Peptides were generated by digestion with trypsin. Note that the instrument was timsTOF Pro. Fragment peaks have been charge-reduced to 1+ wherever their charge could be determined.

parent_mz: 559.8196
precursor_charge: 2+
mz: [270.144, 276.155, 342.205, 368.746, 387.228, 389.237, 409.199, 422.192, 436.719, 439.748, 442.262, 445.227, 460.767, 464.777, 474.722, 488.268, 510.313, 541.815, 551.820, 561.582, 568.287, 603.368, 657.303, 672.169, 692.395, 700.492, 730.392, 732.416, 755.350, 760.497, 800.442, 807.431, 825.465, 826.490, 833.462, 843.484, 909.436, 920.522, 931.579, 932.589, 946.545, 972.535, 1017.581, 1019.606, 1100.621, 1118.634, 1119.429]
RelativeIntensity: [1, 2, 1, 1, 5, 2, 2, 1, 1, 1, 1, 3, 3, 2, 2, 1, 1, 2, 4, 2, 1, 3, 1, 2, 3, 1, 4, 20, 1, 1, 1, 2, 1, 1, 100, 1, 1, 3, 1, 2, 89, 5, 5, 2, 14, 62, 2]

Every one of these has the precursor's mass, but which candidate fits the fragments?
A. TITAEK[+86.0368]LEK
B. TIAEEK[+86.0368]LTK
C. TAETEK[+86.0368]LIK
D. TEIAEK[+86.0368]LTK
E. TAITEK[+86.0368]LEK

E, peptide TAITEK[+86.0368]LEK.

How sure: 0.90
Identified fragments: y2 at 276.155, b4 at 387.228, y3 at 389.237, internal TEK[+86.0368] at 445.227, y7-H2O++ at 464.777, y4 at 603.368, b6 at 730.392, y5 at 732.416, b7-H2O at 825.465, y6 at 833.462, b7 at 843.484, y7 at 946.545, b8 at 972.535, y8 at 1017.581, precursor at 1118.634